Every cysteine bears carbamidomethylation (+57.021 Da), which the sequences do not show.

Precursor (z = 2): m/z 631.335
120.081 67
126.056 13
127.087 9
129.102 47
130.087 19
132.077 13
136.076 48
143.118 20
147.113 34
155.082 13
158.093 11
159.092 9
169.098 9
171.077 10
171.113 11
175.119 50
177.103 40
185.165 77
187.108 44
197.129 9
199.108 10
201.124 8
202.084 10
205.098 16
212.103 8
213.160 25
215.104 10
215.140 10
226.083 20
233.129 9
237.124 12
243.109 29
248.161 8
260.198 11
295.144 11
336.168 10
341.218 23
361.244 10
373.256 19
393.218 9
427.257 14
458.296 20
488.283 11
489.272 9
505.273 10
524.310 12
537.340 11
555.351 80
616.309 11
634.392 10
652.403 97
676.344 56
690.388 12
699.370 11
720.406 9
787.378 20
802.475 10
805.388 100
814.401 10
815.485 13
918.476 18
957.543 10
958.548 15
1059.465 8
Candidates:
1. GFNQYPPPTLK [99%]
PTMs: none | Cleavages seen: 7 of 10 | Protein: Collagen alpha-5(VI) chain (Col6a5, A6H584) | Position in protein: 2196-2206 | Organism: Mus musculus | Observed mass: 1260.655 Da | Order not shown by the fragments: G1-F2, N3-Y5
What each peak is: 147.11 y1; 260.20 y2; 361.24 y3; 458.30 y4; 555.35 y5; 652.40 y6; 205.10 b2; 129.10 y1-H2O; 130.09 y1-NH3; 537.34 y5-H2O; 634.39 y6-H2O; 177.10 a2; 120.08 imm(F); 136.08 imm(Y)

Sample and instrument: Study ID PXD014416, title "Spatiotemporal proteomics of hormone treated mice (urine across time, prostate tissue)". Sample species: Mus musculus. Experimental condition: material: prostate; treatment: untreated; time: 8 weeks. Proteolytic enzyme: trypsin. Setup: Q Exactive, HCD.